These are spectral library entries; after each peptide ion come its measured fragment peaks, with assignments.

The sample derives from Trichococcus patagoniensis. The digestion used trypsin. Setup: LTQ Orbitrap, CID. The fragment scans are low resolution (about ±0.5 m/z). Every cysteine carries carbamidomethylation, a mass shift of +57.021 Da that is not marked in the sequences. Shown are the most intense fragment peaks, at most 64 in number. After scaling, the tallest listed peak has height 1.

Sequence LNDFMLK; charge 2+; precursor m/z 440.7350
130.17 ... 0.03, 147.32 ... 0.10,
183.12 ... 0.06, 194.13 ... 0.07,
199.86 ... 0.02 <a2>, 210.79 ... 0.11 <b2-NH3>,
220.88 ... 0.02, 227.73 ... 0.11 <b2>,
228.98 ... 0.02, 229.87 ... 0.04,
241.56 ... 0.02, 246.22 ... 0.02,
260.06 ... 0.07 <y2>, 294.53 ... 0.02,
320.09 ... 0.02, 323.91 ... 0.07,
325.07 ... 0.10 <b3-H2O>, 326.14 ... 0.02,
332.35 ... 0.03, 341.23 ... 0.03,
343.06 ... 0.05 <b3>, 351.13 ... 0.02,
379.89 ... 0.03, 391.05 ... 0.05 <y3>,
401.35 ... 0.02, 404.83 ... 0.02,
408.81 ... 0.03, 412.32 ... 0.04,
416.16 ... 0.06, 418.20 ... 0.02,
422.09 ... 0.14, 423.27 ... 0.19,
428.51 ... 0.07, 431.88 ... 0.66 <p-H2O^2>,
432.64 ... 0.05, 433.67 ... 0.03,
444.88 ... 0.03, 472.88 ... 0.02,
516.84 ... 0.17, 527.94 ... 0.02,
537.99 ... 0.18 <y4>, 544.89 ... 0.02,
550.48 ... 0.02, 573.48 ... 0.30,
575.96 ... 0.04, 601.38 ... 0.04,
603.80 ... 0.14, 620.81 ... 0.02,
621.55 ... 0.03, 650.30 ... 0.02,
653.11 ... 1.00 <y5>, 669.01 ... 0.02,
671.67 ... 0.03, 688.94 ... 0.04,
698.99 ... 0.02, 715.84 ... 0.02,
716.93 ... 0.17, 732.06 ... 0.04,
733.67 ... 0.07, 734.67 ... 0.03,
750.12 ... 0.09 <y6-NH3>, 767.10 ... 0.41 <y6>,
767.82 ... 0.02, 777.68 ... 0.04
Est. probability: 99%